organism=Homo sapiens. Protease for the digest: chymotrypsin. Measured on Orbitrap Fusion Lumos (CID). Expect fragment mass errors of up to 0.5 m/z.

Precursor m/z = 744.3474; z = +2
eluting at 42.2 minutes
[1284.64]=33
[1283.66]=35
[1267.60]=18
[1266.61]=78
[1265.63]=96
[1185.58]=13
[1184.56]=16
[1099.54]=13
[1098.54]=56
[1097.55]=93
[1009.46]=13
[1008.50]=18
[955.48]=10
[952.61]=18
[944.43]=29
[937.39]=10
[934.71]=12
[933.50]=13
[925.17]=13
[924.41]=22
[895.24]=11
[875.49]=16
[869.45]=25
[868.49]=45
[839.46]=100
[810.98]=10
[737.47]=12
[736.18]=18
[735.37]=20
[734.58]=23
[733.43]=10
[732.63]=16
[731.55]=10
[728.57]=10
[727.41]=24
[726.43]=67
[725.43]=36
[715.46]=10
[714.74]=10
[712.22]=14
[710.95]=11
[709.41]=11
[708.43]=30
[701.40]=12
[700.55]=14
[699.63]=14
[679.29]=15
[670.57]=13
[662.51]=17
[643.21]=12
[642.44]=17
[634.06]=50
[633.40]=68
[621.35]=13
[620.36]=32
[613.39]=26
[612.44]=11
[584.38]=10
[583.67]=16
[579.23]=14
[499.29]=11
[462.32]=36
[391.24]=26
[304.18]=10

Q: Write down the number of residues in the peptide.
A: Length: 13 residues.

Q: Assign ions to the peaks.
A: 304.18: y2, 391.24: y3, 462.32: y4, 620.36: y6, 733.43: y7, 499.29: b4, 868.49: b7, 955.48: b8, 1097.55: b10, 1184.56: b11, 1283.66: b12, 715.46: y7-H2O, 937.39: b8-H2O, 1008.50: b9-H2O, 1265.63: b12-H2O, 621.35: y6+i, 869.45: b7+i, 1098.54: b10+i, 1185.58: b11+i, 1266.61: b12-H2O+i, 1284.64: b12+i

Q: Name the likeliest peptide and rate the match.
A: (-17.03)-QQQMQQISAASVW, probability 99%